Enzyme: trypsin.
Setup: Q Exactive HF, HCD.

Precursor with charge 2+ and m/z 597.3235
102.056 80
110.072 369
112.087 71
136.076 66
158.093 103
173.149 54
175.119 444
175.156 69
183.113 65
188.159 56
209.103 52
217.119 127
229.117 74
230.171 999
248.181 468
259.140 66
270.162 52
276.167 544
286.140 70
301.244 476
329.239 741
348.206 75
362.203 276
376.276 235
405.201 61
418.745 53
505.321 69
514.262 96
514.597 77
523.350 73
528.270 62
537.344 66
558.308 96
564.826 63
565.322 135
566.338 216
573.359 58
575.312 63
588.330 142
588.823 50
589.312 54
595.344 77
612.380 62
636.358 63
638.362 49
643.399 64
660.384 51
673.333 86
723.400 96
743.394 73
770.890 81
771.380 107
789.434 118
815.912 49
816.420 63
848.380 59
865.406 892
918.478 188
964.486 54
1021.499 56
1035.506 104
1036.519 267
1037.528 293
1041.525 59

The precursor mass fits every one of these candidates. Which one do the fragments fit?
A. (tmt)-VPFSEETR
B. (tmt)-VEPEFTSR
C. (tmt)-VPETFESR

Answer A: (tmt)-VPFSEETR. In terms of matched b and y ions, the counts are 7 for A, 3 for B and 3 for C.

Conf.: confident, 99%
What each peak is: 102.056: imm E, 112.087: imm R-NH3, 158.093: y1-NH3, 175.119: y1, 230.171: intact tag, 259.140: y2-NH3, 276.167: y2, 301.244: a1, 329.239: b1, 573.359: b3, 789.434: b5, 848.380: y7-NH3, 865.406: y7, 918.478: b6